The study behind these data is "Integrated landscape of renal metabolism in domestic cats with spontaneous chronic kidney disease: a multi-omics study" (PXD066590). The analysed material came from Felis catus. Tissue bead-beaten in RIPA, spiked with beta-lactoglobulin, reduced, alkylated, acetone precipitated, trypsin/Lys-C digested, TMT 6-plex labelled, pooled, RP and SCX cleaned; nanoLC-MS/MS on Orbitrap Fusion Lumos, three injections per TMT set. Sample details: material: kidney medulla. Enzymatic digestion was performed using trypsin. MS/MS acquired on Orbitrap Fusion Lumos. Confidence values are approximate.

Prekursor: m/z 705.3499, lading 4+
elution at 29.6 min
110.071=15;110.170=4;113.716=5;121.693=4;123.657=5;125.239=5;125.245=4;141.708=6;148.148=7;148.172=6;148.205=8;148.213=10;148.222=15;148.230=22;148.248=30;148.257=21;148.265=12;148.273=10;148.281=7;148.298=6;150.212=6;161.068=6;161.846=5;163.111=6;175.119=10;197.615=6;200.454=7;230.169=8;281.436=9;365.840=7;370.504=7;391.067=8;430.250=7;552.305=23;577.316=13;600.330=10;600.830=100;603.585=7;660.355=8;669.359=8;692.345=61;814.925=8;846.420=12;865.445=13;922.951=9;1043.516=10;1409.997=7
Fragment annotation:
mz,ion
110.071,H immonium
175.119,y1
230.169,cleaved tag
430.250,b2
552.305,y8^2
577.316,b3
600.830,y9^2
660.355,y10-18^2
669.359,y10^2
692.345,b4
814.925,y12^2
846.420,b6
865.445,y13^2
922.951,y14^2
ID: [TMT6plex]-AEFDPGQDTYQHPPK[TMT6plex]DSSGQR
P(correct): 0.99
PTMs: a TMT 6/10/11-plex tag on the N-terminus and a TMT 6/10/11-plex tag on K15
Precursor mass error: -0.7 ppm
Bond coverage: 11 of 20
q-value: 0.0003
Protein: Aconitate hydratase, mitochondrial (ACO2, A0ABI8ADN6)
Residues: 542-562
Organism: Felis catus
Neutral mass: 2817.370 Da